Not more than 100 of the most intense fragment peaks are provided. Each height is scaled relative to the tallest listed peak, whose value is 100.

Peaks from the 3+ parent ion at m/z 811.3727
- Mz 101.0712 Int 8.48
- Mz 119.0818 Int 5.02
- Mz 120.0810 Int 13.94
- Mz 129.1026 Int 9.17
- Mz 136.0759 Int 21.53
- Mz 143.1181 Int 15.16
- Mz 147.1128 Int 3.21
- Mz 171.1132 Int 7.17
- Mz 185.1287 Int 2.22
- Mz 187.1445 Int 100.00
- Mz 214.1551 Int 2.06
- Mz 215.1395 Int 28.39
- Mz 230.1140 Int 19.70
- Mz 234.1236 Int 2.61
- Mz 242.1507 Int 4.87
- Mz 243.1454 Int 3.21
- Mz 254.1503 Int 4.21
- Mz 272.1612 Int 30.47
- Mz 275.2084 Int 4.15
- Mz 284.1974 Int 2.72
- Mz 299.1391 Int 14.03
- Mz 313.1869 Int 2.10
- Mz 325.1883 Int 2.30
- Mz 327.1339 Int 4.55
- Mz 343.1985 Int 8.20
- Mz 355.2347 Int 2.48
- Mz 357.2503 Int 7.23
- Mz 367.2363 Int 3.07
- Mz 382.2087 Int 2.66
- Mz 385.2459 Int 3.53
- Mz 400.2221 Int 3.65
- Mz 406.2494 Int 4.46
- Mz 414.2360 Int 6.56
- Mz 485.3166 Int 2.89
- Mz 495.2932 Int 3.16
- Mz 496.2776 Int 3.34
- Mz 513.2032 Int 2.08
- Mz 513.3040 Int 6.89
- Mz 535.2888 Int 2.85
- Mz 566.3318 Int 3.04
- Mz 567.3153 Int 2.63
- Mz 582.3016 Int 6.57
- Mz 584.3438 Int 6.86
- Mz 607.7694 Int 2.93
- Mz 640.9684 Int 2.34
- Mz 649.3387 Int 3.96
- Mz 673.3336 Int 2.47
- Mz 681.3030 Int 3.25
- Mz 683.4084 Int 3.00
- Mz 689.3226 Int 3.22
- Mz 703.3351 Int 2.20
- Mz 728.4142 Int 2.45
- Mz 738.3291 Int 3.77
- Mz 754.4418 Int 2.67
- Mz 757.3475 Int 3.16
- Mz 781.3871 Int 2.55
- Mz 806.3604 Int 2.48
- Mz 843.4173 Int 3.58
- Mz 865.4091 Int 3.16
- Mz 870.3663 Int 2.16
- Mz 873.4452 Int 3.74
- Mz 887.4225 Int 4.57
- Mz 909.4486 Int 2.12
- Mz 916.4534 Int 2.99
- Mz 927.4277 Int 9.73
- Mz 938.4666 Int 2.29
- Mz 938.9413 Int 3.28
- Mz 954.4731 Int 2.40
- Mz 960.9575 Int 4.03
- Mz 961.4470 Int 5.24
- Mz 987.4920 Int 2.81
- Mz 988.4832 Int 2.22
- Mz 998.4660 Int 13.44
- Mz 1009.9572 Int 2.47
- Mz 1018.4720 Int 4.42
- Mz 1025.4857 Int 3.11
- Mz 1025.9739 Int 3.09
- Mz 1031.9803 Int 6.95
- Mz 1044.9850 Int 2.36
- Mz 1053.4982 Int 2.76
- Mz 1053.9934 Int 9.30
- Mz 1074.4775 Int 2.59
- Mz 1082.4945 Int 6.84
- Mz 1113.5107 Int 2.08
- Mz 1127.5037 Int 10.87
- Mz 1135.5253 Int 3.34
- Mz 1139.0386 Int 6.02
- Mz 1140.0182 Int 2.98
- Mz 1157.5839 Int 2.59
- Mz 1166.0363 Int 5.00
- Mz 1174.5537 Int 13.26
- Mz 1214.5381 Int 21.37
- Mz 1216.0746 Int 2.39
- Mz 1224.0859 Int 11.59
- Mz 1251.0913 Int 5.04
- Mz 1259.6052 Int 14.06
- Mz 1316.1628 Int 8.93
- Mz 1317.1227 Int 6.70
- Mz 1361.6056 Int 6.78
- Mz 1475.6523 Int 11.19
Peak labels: nothing assigned
Possible peptides: none found

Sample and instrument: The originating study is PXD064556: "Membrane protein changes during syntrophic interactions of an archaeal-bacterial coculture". The study's record names Nitratidesulfovibrio vulgaris str. Hildenborough and Methanococcus maripaludis S2. Conditions of this sample: treatment: monoculture; material: whole cells; medium: CCMA medium, anaerobic, 37 °C; time: stationary phase. Digestion of the proteins employed trypsin. Measured on Orbitrap Exploris 480 (HCD).